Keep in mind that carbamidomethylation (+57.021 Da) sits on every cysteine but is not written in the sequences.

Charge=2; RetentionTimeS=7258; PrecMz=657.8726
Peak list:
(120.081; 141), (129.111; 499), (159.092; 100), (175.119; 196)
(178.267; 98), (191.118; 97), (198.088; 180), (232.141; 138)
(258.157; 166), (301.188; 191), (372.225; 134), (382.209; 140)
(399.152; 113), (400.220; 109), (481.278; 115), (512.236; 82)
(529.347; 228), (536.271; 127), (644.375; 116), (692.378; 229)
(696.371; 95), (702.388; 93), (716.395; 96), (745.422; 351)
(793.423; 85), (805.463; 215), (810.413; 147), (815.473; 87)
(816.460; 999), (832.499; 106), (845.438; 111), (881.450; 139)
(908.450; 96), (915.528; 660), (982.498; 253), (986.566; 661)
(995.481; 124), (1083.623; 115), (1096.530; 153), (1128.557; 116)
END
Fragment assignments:
175.12	y1
198.09	b3-H2O
372.23	a5
382.21	b5-H2O
400.22	b5
481.28	b6-H2O
529.35	y5
644.38	y6
745.42	y7
816.46	y8
915.53	y9
986.57	y10
Sequence: GTGLAVATDGLALR
Probability correct: 0.99
Other candidates: nothing close
Mods: none | Calculated mass: 1313.7303 Da | Explained intensity: 49% | Organism: Rhizobium etli | Residues whose order the peaks leave open: G1-L4, G10-L13

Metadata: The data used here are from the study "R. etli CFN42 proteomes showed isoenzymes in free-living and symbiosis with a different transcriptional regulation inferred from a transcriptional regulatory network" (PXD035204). The biological source of the sample is Rhizobium etli CFN 42. Conditions of this sample: strain: CFN42; material: free-living cells; setting: free-living culture; time: 6 h growth; medium: minimal medium with ammonium chloride and succinate. Digestion enzyme: trypsin. The fragmentation method was HCD, and the measurements were made on LTQ.